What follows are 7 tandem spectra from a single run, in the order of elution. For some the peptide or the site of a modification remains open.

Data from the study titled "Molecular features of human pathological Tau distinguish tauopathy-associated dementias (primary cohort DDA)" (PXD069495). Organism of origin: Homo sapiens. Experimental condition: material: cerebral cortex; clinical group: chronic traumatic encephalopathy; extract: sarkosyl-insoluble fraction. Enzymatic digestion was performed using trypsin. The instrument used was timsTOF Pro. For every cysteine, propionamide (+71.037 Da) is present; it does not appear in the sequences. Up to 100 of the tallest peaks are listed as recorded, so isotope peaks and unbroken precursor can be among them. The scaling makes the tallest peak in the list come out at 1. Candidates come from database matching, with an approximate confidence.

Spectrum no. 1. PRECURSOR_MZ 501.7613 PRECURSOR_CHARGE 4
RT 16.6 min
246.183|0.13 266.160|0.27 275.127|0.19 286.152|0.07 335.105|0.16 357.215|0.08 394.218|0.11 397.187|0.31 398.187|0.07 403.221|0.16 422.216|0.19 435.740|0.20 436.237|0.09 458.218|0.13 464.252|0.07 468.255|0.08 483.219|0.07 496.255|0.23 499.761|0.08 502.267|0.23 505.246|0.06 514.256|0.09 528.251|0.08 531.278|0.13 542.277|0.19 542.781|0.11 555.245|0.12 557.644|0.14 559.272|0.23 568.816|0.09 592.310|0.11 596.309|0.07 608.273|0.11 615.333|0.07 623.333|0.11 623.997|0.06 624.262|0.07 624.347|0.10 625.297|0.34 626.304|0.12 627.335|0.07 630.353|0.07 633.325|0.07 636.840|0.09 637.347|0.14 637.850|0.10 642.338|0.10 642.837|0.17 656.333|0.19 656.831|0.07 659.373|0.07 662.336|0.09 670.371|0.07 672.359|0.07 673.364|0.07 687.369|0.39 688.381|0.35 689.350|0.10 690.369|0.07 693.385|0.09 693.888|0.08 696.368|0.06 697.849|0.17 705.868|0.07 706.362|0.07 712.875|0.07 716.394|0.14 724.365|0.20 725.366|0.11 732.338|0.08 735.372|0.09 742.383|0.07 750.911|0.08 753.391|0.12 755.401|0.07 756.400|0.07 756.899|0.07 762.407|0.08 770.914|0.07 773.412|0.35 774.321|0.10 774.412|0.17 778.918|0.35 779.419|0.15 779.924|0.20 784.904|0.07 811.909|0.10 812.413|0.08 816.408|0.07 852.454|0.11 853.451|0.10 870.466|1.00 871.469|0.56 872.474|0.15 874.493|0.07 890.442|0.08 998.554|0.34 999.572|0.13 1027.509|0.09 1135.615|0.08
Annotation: nothing assigned
Best candidate: unidentified

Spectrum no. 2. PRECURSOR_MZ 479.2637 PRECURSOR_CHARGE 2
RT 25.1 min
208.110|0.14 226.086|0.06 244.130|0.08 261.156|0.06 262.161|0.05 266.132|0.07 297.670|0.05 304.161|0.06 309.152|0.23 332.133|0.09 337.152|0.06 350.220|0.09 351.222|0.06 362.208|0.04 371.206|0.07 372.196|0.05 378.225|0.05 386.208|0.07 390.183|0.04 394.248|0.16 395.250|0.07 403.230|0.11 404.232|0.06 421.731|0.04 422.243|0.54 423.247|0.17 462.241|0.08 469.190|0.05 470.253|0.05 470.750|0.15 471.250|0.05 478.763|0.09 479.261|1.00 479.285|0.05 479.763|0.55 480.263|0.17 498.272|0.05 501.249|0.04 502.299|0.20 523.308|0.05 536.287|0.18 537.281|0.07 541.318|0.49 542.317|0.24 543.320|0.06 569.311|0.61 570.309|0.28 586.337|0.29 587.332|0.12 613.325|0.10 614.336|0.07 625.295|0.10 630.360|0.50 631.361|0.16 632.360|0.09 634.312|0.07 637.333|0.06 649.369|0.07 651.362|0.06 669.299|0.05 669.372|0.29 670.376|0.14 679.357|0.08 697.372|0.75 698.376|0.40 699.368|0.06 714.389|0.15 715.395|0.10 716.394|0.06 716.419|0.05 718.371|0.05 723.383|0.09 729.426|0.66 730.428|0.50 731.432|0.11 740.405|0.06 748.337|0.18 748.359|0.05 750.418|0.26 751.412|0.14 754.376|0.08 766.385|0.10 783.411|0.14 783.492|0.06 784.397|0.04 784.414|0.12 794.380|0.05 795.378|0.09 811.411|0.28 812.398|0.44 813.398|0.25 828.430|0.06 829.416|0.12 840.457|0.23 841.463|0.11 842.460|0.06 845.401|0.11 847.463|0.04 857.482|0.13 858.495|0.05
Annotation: nothing assigned
Best candidate: none found
A peptide near this m/z would explain some peaks: VQVQVVER (2+), giving y2 = 304.161 | y3 = 403.230 | y4 = 502.299 | y5 = 630.360 | y6 = 729.426 | y7 = 857.482

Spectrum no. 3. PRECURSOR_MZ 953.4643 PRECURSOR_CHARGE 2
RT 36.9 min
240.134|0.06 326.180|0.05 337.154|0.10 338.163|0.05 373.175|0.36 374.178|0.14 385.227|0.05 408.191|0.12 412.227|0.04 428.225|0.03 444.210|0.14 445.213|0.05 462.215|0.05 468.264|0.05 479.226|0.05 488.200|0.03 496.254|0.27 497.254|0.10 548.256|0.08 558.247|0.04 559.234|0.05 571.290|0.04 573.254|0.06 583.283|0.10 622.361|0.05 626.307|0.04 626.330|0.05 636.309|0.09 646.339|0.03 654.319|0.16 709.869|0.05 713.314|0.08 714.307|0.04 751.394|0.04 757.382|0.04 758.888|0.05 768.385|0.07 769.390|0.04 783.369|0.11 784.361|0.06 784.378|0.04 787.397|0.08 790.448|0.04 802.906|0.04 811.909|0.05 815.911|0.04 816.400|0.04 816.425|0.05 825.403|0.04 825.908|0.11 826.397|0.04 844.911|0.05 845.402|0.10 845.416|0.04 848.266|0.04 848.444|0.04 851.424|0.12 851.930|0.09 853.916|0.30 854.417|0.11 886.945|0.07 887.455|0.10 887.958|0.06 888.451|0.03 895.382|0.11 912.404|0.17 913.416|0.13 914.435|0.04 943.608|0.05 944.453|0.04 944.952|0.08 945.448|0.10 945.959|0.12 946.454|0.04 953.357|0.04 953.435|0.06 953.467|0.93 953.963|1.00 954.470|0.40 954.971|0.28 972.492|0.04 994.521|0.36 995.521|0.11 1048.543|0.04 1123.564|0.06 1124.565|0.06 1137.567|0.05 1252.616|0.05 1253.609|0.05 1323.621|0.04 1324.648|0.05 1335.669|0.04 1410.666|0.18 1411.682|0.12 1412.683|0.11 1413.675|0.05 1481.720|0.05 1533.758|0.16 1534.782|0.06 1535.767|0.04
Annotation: nothing assigned
Best candidate: no confident match

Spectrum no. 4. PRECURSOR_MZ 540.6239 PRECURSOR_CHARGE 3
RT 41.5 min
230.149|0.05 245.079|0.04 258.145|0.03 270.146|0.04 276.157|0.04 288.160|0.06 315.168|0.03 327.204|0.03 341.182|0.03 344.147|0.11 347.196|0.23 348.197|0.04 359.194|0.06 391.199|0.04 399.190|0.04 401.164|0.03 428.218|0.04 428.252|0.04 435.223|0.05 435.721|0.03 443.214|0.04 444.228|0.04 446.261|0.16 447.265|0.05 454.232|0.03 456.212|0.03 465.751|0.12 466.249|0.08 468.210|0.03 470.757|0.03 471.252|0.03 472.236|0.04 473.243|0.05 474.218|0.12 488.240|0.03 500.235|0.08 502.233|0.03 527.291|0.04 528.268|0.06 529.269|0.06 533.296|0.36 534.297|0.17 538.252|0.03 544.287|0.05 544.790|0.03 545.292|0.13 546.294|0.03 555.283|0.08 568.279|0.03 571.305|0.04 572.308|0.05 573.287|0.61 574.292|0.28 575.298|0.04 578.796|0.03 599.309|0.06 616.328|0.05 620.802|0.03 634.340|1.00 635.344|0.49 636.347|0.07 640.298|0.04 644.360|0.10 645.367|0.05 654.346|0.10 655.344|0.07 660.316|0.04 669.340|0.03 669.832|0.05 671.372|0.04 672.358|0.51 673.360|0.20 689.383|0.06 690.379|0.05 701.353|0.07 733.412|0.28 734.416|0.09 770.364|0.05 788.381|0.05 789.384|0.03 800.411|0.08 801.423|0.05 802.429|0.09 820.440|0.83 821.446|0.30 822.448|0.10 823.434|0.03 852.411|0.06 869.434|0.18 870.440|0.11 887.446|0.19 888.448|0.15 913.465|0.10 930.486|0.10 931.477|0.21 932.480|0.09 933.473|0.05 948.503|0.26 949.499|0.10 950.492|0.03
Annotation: nothing assigned
Best candidate: no peptide assigned

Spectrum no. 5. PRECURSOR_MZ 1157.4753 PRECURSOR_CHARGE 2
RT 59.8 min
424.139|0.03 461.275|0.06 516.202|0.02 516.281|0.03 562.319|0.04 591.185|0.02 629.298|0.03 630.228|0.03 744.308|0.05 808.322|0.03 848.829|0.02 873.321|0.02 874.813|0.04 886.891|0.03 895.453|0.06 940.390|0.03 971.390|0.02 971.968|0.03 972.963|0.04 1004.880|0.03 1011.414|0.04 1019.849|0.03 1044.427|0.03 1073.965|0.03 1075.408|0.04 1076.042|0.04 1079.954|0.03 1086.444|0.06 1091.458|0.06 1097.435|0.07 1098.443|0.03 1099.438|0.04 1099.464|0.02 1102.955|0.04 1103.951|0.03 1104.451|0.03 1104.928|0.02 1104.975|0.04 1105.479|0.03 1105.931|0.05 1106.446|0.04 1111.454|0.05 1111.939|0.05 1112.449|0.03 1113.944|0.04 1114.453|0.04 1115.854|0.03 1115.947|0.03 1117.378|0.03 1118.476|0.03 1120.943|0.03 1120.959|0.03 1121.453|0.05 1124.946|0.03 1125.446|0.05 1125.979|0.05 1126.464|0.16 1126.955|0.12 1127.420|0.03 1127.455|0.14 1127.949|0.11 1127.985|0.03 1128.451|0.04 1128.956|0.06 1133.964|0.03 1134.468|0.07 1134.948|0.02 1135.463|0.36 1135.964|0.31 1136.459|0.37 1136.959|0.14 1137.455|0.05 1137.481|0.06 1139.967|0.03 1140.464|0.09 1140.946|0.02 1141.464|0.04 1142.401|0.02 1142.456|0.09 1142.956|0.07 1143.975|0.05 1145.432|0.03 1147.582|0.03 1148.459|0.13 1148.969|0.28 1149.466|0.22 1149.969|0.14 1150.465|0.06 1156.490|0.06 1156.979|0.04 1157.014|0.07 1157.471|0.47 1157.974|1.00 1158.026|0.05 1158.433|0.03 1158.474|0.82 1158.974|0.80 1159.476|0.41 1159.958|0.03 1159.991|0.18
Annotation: nothing assigned
Best candidate: none found

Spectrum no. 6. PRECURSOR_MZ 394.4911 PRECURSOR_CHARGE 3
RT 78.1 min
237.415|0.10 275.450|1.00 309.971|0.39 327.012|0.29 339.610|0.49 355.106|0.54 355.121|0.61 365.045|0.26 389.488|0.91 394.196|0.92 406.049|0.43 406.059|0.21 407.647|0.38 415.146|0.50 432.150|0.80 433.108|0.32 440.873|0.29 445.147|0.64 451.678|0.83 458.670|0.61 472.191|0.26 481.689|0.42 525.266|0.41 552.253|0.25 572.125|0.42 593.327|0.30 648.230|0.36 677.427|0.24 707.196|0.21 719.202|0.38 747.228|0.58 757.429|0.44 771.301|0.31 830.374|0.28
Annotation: nothing assigned
Best candidate: unknown

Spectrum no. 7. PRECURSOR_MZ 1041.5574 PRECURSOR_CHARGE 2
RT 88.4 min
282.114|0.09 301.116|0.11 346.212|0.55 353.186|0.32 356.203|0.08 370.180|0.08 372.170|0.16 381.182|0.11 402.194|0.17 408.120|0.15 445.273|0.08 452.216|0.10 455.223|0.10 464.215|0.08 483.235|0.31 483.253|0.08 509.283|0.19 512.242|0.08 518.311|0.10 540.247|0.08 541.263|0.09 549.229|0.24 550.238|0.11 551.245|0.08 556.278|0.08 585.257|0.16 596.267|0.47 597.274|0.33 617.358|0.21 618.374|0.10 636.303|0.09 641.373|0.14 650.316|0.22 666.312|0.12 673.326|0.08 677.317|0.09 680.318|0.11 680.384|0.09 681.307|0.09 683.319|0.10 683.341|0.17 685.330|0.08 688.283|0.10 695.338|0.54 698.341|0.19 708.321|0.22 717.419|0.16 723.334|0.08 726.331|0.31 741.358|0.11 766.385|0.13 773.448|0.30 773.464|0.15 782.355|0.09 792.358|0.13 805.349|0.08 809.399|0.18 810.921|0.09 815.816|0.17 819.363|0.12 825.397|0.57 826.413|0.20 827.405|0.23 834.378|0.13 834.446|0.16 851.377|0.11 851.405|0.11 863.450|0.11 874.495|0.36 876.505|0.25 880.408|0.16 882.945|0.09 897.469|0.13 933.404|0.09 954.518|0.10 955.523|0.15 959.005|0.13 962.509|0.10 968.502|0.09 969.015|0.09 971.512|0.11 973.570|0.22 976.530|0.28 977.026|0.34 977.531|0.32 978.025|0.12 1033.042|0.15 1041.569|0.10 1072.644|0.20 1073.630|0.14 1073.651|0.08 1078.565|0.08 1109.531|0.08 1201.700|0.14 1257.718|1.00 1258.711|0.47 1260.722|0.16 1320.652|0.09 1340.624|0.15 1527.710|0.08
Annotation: nothing assigned
Best candidate: no peptide assigned